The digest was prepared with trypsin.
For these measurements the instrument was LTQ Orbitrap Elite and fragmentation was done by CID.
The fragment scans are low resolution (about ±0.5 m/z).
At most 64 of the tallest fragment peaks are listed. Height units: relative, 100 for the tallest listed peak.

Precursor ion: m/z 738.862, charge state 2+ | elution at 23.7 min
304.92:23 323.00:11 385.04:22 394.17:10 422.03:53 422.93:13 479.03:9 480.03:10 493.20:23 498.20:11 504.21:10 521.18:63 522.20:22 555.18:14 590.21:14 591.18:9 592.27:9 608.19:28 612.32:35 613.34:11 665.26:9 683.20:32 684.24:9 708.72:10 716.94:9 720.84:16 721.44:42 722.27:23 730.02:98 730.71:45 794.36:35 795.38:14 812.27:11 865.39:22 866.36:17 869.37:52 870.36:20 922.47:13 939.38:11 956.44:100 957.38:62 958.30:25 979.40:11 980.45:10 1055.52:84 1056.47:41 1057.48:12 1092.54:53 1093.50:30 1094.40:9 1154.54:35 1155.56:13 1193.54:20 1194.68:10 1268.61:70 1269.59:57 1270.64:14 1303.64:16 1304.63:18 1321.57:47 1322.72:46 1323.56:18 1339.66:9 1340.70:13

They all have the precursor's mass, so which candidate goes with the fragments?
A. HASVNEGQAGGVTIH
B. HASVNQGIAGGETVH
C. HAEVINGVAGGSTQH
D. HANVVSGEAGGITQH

Answer: D
The number of matched b and y ions is 4 for A, 4 for B, 8 for C and 25 for D.

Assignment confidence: 99%
Annotation: 323.00 [b3] | 385.04 [y3] | 394.17 [a4] | 422.03 [b4] | 422.93 [b4 isotope] | 493.20 [a5] | 498.20 [y4] | 504.21 [b5-NH3] | 521.18 [b5] | 522.20 [b5 isotope] | 555.18 [y5] | 590.21 [b6-H2O] | 608.19 [b6] | 612.32 [y6] | 613.34 [y6 isotope] | 665.26 [b7] | 683.20 [y7] | 684.24 [y7 isotope] | 730.02 [p-H2O²⁺] | 794.36 [b8] | 795.38 [b8 isotope] | 812.27 [y8] | 865.39 [b9] | 869.37 [y9] | 870.36 [y9 isotope] | 922.47 [b10] | 939.38 [y10-NH3] | 956.44 [y10] | 957.38 [y10 isotope] | 979.40 [b11] | 1055.52 [y11] | 1056.47 [y11 isotope] | 1092.54 [b12] | 1093.50 [b12 isotope] | 1154.54 [y12] | 1155.56 [y12 isotope] | 1193.54 [b13] | 1194.68 [b13 isotope] | 1268.61 [y13] | 1269.59 [y13 isotope] | 1303.64 [b14-H2O] | 1304.63 [b14-NH3] | 1321.57 [b14] | 1322.72 [b14 isotope] | 1339.66 [y14]